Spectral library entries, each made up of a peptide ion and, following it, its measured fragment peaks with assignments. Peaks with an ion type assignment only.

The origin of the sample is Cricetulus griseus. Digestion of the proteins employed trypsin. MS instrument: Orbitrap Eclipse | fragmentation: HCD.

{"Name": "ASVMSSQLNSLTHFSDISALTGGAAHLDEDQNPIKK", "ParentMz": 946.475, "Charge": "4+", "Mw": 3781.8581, "peak_mz": [240.135, 1132.233, 1175.913, 1031.860, 994.166, 258.145, 1103.223, 983.005, 847.428, 1141.079, 1086.547, 1031.527, 903.968, 668.848, 1282.633, 1039.546, 485.345, 796.906, 993.832, 727.446, 1199.630, 1140.579, 389.186], "height": [999, 844, 671, 522, 500, 456, 448, 294, 260, 227, 207, 202, 184, 177, 174, 168, 162, 159, 157, 149, 139, 134, 133], "ann": ["b3-18", "y32^3", "y33^3", "y29^3 M+1", "y28^3 M+1", "b3", "y31^3", "y19^2", "y16^2", "y22^2 M+1", "y9", "y29^3", "y17^2", "y11^2", "y24^2", "y20^2", "y4", "y15^2", "y28^3", "y6", "y10", "y22^2", "b4"]}
Confidence in the match: 0.99